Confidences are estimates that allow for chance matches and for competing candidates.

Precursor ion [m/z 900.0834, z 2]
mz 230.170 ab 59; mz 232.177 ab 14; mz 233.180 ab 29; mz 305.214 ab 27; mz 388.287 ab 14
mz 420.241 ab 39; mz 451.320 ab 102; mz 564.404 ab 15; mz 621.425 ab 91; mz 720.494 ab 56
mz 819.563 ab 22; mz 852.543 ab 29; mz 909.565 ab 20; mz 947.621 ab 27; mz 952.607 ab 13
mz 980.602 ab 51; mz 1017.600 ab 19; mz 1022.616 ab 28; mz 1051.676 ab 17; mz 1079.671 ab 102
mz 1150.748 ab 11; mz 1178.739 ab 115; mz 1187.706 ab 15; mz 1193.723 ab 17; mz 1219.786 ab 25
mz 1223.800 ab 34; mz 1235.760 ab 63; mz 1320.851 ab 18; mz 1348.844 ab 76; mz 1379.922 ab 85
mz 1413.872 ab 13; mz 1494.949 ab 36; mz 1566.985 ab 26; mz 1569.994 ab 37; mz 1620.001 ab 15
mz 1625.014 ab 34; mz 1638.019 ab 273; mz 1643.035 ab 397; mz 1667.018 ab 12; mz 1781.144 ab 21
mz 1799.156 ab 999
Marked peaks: precursor (1799.156), b6 (1178.739), b5 (1079.671), y1 (451.320), y3 (621.425), y8 (1379.922), b8 (1348.844), b7 (1235.760), y4 (720.494), b4 (980.602), b1 (420.241), b2 (852.543), y7 (947.621), whole tag (305.214), y5 (819.563), b3 (909.565), a8 (1320.851), a5 (1051.676), y2 (564.404), a4 (952.607), a6 (1150.748)
Suggested sequence: (+304.21)-DK(+304.21)GAVVGIK(+304.21)
Chance of being right: 99%
Other candidates: none
Elemental formula: C63[13C]21H146N14[15N]6O21 | Mass error: +1.4 ppm | Backbone bonds with an ion: 8 of 8 | Source protein: Fructose-bisphosphate aldolase (ALDOA, A0A9F2MXU9) | Neutral mass: 1798.152 Da | Order taken from the database: none

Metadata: Organism of origin: Python bivittatus. Sample conditions: material: heart ventricle tissue; mixed: pooled feeding timepoints (TMT multiplex). Enzyme used for proteolysis: trypsin. Spectrometer: Q Exactive HF-X. Processing: isotope clusters collapsed and converted to charge 1; other peaks left as measured.